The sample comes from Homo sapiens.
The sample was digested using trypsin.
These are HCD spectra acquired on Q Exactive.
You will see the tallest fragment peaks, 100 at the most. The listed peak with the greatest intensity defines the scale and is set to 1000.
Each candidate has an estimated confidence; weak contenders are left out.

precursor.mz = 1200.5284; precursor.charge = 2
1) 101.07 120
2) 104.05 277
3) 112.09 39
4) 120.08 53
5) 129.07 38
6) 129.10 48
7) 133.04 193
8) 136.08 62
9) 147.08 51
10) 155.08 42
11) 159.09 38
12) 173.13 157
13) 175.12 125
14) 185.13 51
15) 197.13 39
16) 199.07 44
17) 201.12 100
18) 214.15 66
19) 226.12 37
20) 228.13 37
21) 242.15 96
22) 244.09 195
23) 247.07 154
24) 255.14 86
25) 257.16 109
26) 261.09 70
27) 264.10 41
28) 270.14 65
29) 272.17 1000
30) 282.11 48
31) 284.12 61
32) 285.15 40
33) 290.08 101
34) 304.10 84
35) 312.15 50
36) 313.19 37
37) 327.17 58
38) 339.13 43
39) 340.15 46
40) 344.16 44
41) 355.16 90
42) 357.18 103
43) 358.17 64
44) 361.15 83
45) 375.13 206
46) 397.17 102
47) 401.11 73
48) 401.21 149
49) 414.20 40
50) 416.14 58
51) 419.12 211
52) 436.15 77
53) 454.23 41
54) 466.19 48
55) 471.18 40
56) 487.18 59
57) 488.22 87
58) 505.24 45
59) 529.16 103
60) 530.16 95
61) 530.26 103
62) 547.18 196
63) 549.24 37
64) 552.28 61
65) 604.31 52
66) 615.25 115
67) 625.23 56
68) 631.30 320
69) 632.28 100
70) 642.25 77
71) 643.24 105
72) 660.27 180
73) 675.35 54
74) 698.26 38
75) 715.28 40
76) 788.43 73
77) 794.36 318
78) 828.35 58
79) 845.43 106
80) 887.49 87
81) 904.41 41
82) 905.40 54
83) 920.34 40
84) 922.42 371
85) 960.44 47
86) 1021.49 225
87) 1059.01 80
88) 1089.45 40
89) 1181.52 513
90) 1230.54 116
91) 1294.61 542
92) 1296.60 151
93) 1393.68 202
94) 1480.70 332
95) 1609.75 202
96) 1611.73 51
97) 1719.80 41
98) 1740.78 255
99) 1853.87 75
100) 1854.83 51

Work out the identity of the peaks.
175.12 = y(1), 272.17 = y(2), 401.21 = y(3), 530.26 = y(4), 631.30 = y(5), 794.36 = y(6), 922.42 = y(7), 1021.49 = y(8), 1181.52 = y(9), 1294.61 = y(10), 1393.68 = y(11), 1480.70 = y(12), 1609.75 = y(13), 1740.78 = y(14), 1853.87 = y(15), 304.10 = b(3), 419.12 = b(4), 547.18 = b(5), 660.27 = b(6), 920.34 = b(8), 255.14 = y(2)-NH3, 904.41 = y(7)-H2O, 905.40 = y(7)-NH3, 401.11 = b(4)-H2O, 529.16 = b(5)-H2O, 530.16 = b(5)-NH3, 642.25 = b(6)-H2O, 643.24 = b(6)-NH3, 214.15 = QI-CO internal, 228.13 = VQ internal, 242.15 = QI internal, 244.09 = DQ internal, 247.07 = DM internal, 261.09 = ME internal, 357.18 = DQI internal, 375.13 = MDQ internal, 488.22 = MDQI internal, 101.07 = imm(Q), 104.05 = imm(M), 112.09 = imm(R-NH3), 133.04 = imm(C(cam)), 136.08 = imm(Y)

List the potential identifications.
GDMDQIMESVLC(+57.02)VQYTEEPR - 0.99

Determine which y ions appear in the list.
y1, y2, y3, y4, y5, y6, y7, y8, y9, y10, y11, y12, y13, y14 and y15.

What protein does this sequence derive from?
DnaJ homolog subfamily C member 9 (DNAJC9, Q8WXX5), residues 139 to 158.